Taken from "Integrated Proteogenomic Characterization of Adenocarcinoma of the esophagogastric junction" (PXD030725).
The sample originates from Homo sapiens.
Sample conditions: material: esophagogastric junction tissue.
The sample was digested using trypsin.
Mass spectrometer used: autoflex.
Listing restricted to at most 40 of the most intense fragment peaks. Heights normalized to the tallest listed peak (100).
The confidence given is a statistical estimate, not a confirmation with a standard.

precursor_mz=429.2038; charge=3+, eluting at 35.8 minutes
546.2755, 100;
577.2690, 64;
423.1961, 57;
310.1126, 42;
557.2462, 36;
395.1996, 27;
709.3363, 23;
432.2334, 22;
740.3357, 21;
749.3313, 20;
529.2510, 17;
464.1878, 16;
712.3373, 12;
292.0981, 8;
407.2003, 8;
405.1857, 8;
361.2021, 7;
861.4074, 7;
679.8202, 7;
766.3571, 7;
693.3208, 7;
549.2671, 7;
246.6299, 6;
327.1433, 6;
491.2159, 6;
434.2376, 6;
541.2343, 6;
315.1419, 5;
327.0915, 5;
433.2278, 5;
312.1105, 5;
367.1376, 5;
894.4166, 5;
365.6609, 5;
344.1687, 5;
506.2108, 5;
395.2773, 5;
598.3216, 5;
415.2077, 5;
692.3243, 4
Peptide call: DHGLPGYNAWR (prob. 99%)
Mods: none; Theoretical neutral mass: 1284.6000 Da; Observed mass: 1284.590 Da
Peaks accounted for:
| m/z | ion |
|---|---|
| 432.23 | y3 |
| 546.28 | y4 |
| 709.34 | y5 |
| 766.36 | y6 |
| 310.11 | b3 |
| 423.20 | b4 |
| 577.27 | b6 |
| 740.34 | b7 |
| 344.17 | y2-NH3 |
| 415.21 | y3-NH3 |
| 529.25 | y4-NH3 |
| 749.33 | y6-NH3 |
| 405.19 | b4-H2O |
| 395.20 | a4 |
| 712.34 | a7 |